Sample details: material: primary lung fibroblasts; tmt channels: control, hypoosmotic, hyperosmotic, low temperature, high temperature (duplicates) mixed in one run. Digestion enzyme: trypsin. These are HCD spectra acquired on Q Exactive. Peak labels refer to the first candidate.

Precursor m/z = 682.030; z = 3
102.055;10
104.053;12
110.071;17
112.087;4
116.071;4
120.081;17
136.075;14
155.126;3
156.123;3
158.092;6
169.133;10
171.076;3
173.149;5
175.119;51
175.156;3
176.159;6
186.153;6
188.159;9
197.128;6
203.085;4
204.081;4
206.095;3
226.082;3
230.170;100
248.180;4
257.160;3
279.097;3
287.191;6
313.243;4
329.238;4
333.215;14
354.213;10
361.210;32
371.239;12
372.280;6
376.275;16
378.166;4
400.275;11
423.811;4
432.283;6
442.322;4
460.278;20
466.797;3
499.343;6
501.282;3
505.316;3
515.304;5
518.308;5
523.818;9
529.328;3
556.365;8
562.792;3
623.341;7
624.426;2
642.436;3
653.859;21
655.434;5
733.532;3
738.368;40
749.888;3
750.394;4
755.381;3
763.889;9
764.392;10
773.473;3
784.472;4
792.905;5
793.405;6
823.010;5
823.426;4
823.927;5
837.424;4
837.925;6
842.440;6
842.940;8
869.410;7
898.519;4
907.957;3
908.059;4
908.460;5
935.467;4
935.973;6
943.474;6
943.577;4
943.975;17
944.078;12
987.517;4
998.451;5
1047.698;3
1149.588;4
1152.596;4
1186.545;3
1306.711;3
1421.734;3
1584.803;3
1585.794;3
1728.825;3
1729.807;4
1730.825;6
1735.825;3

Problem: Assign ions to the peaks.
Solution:
imm E: 102.055
imm M: 104.053
imm R-NH3: 112.087
imm F: 120.081
imm Y: 136.075
y1-NH3+: 158.092
PV-CO internal: 169.133
y1+: 175.119
PV internal: 197.128
whole tag: 230.170
y2-NH3+: 257.160
YD internal: 279.097
a1+: 333.215
y3-NH3+: 354.213
b1+: 361.210
y3+: 371.239
VYD internal: 378.166
a2+: 432.283
b2+: 460.278
y6++: 466.797
y4-NH3+: 501.282
y7-NH3++: 515.304
y4+: 518.308
y7++: 523.818
NGK(tmt) internal: 529.328
b3+: 623.341
y9++: 653.859
b4+: 738.368
b9-NH3++: 755.381
b9++: 763.889
b9++ iso1: 764.392
y11++: 792.905
y11++ iso1: 793.405
b10++: 837.424
b10++ iso1: 837.925
y12++: 842.440
y12++ iso1: 842.940
b5+: 869.410
b6+: 998.451
y9+: 1306.711
y10+: 1421.734
y11+: 1584.803
y11+ iso1: 1585.794

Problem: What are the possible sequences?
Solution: (tmt)-MVYDMENGK(tmt)FPVR (confident)
Likely interfering peptide: (tmt)-GIVGVENVAELK(tmt)K(tmt) [z=3] - y1+ 376.275, b2+ 400.275, b3+ 499.343, b4+ 556.365, b5+ 655.434, y2+ 733.532, b6+ 784.472, b7+ 898.519